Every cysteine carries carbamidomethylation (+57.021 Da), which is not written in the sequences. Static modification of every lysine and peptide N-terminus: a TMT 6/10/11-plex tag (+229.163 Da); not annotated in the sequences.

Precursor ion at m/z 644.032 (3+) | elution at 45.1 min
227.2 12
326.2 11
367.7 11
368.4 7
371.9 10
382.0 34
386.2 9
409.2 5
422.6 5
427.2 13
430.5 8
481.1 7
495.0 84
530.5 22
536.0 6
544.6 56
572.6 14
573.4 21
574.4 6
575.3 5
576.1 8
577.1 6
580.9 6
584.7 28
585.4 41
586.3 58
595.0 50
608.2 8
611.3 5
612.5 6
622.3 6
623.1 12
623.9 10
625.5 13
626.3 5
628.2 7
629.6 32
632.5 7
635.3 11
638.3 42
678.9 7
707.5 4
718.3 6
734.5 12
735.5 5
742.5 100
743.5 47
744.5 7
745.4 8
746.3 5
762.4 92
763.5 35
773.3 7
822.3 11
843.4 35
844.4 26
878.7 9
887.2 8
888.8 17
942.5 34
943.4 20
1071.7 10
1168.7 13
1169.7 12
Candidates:
1) RPAAHPEVTPAGTQLR [99%]
Mods: only the fixed ones
Calculated mass: 1929.0747 Da
From protein: 5'-3' exoribonuclease (PAPYR_5713, A0ABQ8UGZ1)
Location: 532-547
Species: Paratrimastix pyriformis
Stretches of unproven order: P2-A4, P10-A11, T13-Q14
Labelled peaks: y7 742.5, b5 762.4, b7^2 495.0, b8^2 544.6, b9^2 595.0, y7 M+1 743.5, prec-18^3 638.3, b5 M+1 763.5, y8 843.4, b5^2 382.0, y9 942.5, y11^2 584.7, y9 M+1 943.4, y11 1168.7, b4 625.5, y11 M+1 1169.7, a5 734.5, b14^2 822.3, y10 1071.7, y7^2 371.9, b1 386.2, b15^2 878.7, b5-17 745.4, b11^2 678.9, b4 M+1 626.3, b12^2 707.5

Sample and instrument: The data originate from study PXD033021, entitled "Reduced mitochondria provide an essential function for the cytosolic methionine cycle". The biological source of the sample is Paratrimastix pyriformis. For digestion, trypsin was used. Run on Orbitrap Fusion, fragmented with CID. Expect fragment mass errors of up to 0.5 m/z.